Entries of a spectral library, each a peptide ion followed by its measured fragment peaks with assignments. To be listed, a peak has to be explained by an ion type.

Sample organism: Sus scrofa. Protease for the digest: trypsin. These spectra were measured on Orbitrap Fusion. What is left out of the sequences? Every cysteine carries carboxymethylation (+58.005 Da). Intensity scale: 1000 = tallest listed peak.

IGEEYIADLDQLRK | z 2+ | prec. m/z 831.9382
958.532|1000 y(8); 1071.614|585 y(9); 887.497|366 y(7); 1234.672|299 y(10); 592.262|270 b(5); 772.464|232 y(6); 544.360|231 y(4); 775.394|184 y(13)++;
564.264|148 a(5); 316.115|125 int. GEE; 429.202|118 b(4); 300.156|118 b(3); 479.180|104 int. GEEY; 659.391|102 y(5); 822.929|95 prec-H2O++; 171.112|90 b(2);
705.345|73 b(6); 677.354|70 a(6); 401.201|68 a(4); 1363.735|67 y(11)
Conf.: very strong